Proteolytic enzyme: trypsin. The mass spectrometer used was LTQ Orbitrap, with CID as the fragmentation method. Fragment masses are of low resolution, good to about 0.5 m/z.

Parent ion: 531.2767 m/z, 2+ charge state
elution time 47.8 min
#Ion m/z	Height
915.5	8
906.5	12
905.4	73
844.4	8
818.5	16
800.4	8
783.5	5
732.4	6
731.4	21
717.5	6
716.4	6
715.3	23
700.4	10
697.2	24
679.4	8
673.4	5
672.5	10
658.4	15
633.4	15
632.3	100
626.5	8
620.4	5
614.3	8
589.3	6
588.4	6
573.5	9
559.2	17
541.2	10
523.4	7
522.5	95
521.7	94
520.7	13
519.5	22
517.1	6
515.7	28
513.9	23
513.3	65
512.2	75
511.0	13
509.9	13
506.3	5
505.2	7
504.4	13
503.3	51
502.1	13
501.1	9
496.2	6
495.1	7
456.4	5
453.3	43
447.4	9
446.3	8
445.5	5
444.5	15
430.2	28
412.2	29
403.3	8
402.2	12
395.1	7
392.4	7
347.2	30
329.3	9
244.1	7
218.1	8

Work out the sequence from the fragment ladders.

Charge 2+ and m/z 531.2767 put the neutral mass of the precursor at 1060.539 Da.

y fragments, read from the C-terminus, starting with one water and one proton (19.018):
y2 218.1: +199.1 = perhaps A + K/Q (order unknown)
y3 347.2: +129.1 = E
y4 446.3: +99.1 = V
y5 503.3: +57.0 = G
y6 632.3: +129.0 = E
y7 731.4: +99.1 = V
y8 818.5: +87.1 = S
y9 905.4: +86.9 = S
MH+ exceeds the last y ion by 156.1, corresponding to perhaps R, or G + V (order unknown)

b series, N-terminal residue first, counted from a proton (1.007):
b(n) 244.1: +243.1 = perhaps D + K/Q, or E + N, or G + W, or R + S (order unknown)
b(n) 430.2: +186.1 = perhaps W, or A + D, or E + G, or S + V (order unknown)
b(n) 559.2: +129.0 = E
b(n) 715.3: +156.1 = perhaps R, or G + V (order unknown)
b(n) 844.4: +129.1 = E
b(n) 915.5: +71.1 = A
Delta mass, final b ion to full peptide (MH+ minus water): 128.0 = K/Q

Sequence with mass gaps: <156.1>SSVEGVEA(K/Q).

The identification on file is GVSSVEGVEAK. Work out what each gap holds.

156.1 = GV (calculated 156.090)
Calculated mass 1060.540 Da; observed 1060.539 Da.

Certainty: confident, 99%
Fragment ions: 218.1 -> y2+, 244.1 -> b3+, 347.2 -> y3+, 412.2 -> b5-H2O+, 430.2 -> b5+, 446.3 -> y4+, 453.3 -> y9++, 503.3 -> y5+, 504.4 -> y5+ iso1, 522.5 -> precursor-H2O++, 541.2 -> b6-H2O+, 559.2 -> b6+, 588.4 -> a7+, 614.3 -> y6-H2O+, 632.3 -> y6+, 633.4 -> y6+ iso1, 715.3 -> b8+, 716.4 -> b8+ iso1, 731.4 -> y7+, 732.4 -> y7+ iso1, 800.4 -> y8-H2O+, 818.5 -> y8+, 844.4 -> b9+, 905.4 -> y9+, 906.5 -> y9+ iso1, 915.5 -> b10+